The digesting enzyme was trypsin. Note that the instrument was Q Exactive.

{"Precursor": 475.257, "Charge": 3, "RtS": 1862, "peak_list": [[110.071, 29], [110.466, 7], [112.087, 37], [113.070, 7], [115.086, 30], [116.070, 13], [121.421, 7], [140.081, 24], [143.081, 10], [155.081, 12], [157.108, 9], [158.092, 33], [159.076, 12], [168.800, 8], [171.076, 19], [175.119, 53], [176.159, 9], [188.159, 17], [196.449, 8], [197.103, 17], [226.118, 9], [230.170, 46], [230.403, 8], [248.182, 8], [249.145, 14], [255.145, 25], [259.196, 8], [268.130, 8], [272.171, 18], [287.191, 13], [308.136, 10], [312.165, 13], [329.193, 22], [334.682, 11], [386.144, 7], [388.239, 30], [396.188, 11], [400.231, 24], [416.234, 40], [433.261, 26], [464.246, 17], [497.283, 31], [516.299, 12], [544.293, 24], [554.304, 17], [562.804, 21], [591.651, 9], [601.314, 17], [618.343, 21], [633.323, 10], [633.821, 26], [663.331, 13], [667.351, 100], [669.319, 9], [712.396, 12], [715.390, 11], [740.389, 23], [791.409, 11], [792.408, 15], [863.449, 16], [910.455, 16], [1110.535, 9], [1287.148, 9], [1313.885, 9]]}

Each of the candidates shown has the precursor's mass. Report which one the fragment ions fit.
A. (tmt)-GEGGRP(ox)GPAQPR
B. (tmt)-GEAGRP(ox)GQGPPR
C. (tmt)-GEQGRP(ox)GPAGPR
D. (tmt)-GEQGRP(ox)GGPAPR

C, i.e. (tmt)-GEQGRP(ox)GPAGPR. Series b and y, matched ions: 5 for A, 6 for B, 13 for C and 11 for D.

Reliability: 90%
Ions assigned: 112.09: imm R-NH3, 143.08: P(ox)G-CO internal, 155.08: GP internal, 157.11: y1-H2O, 158.09: y1-NH3, 171.08: P(ox)G internal, 175.12: y1, 226.12: GPA internal, 230.17: cleaved tag, 249.15: y5^2+, 255.15: y2-NH3, 259.20: a1, 268.13: P(ox)GP internal, 272.17: y2, 287.19: b1, 312.17: y3-NH3, 329.19: y3, 388.24: a2, 396.19: P(ox)GPAG internal, 400.23: y4, 416.23: b2, 464.25: b7^2+, 497.28: y5, 516.30: a3, 544.29: b3, 554.30: y6, 601.31: b4, 667.35: y7, 740.39: b5-NH3, 863.45: y9-NH3, 910.46: b7-NH3